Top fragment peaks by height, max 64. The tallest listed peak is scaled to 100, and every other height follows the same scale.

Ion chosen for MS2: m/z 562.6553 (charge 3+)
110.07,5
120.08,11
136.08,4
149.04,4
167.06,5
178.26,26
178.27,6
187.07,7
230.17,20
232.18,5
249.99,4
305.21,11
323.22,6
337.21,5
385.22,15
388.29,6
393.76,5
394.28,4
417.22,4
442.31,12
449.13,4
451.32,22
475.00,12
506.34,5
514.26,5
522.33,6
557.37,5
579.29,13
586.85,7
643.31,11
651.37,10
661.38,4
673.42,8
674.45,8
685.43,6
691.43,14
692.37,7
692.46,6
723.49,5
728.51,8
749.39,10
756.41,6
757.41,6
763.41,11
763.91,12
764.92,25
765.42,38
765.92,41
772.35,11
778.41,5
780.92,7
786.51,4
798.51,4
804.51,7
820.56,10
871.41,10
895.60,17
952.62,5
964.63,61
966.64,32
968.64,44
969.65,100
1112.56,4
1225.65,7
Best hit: [TMTpro]-RIQLVEEELD[Dehydrated]R
Est. probability: 35%
Also possible: another sequence or form (prob. 65%)
Labelled peaks: intact tag (305.21), y3 (385.22), y4 (514.26), b6^2 (522.33), b2-NH3 (557.37), b7^2 (586.85), y5 (643.31), b8^2 (651.37), b3-NH3 (685.43), y6 (772.35), b4-NH3 (798.51), y7 (871.41), y9 (1112.56), y10 (1225.65)

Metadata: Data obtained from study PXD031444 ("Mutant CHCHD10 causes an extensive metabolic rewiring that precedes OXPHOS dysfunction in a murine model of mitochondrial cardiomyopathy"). Taxon: Mus musculus. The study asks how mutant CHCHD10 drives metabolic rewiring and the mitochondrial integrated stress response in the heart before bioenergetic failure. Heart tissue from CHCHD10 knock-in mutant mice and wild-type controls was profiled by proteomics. The sample: material: heart. The proteins underwent trypsin digestion. Mass spectrometer: Orbitrap Fusion Lumos. Fragmentation method: HCD.